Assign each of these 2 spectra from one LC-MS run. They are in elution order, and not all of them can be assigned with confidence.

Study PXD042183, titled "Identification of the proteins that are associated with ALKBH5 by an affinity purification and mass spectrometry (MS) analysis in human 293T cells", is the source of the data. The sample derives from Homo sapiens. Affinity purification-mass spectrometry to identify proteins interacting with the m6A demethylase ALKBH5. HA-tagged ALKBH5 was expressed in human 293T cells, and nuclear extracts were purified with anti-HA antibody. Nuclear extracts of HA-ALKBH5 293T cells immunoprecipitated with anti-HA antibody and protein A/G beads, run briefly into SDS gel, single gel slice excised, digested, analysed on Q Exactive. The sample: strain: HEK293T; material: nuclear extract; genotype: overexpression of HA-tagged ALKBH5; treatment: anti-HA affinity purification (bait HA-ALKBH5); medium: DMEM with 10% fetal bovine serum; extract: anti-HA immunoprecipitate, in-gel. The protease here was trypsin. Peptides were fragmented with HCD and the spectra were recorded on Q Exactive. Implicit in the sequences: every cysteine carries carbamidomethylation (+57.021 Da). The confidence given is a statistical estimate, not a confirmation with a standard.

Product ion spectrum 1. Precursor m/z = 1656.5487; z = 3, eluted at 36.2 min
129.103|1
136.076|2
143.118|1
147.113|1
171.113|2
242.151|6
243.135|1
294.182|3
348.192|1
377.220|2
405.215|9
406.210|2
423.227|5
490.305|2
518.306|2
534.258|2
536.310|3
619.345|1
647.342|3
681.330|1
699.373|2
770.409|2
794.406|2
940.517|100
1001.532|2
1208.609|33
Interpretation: unassigned
Observed mass: 4966.624 Da

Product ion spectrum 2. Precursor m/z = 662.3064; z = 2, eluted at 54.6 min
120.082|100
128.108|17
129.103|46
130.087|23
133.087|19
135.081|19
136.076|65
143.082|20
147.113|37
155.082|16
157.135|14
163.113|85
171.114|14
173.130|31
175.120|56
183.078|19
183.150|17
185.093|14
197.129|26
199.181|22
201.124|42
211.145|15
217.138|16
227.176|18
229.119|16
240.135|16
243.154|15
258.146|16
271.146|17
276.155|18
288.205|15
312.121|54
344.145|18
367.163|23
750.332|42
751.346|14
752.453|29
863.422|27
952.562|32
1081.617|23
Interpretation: unknown
Observed mass: 1322.598 Da